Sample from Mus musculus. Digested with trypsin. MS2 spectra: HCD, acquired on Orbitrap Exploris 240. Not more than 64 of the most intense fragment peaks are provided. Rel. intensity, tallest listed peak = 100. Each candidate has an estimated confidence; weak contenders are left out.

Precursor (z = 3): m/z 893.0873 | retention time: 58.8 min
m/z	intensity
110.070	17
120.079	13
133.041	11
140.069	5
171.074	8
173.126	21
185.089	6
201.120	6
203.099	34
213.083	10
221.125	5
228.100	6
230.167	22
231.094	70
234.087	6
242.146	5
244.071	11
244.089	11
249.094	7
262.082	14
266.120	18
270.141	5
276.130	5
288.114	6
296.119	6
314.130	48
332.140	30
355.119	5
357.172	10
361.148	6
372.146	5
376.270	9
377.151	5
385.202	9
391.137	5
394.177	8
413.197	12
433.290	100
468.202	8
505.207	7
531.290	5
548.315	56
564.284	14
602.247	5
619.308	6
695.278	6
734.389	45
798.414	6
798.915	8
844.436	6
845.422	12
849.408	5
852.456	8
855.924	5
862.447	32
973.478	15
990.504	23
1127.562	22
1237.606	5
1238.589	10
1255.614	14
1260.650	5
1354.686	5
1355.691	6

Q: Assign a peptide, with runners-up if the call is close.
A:
- TETVC(+57.02)TFQDGALVQHQQWDGK(+229.16): 99%

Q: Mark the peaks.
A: 110.070 imm H, 120.079 imm F, 133.041 imm C(cam), 173.126 int TV-CO, 201.120 int TV, 203.099 a2, 213.083 b2-H2O, 230.167 cleaved tag, 231.094 b2, 234.087 int C(+57.02)T-CO, 242.146 int GAL, 244.071 int C(+57.02)T-H2O, 244.089 int QD, 262.082 int C(+57.02)T, 266.120 int QH, 276.130 int FQ, 314.130 b3-H2O, 332.140 b3, 357.172 int DGAL, 361.148 int TVC(+57.02), 372.146 int QDGA, 376.270 y1, 394.177 int QHQ, 413.197 b4-H2O, 433.290 y2, 531.290 y3-NH3, 548.315 y3, 564.284 y7 2+, 619.308 y8-H2O 2+, 734.389 y10 2+, 798.414 y12 2+, 798.915 y12 2+ isotope, 844.436 y5-H2O, 845.422 y5-NH3, 855.924 y13 2+, 862.447 y5, 973.478 y6-NH3, 990.504 y6, 1127.562 y7, 1237.606 y8-H2O, 1238.589 y8-NH3, 1255.614 y8, 1354.686 y9, 1355.691 y9 isotope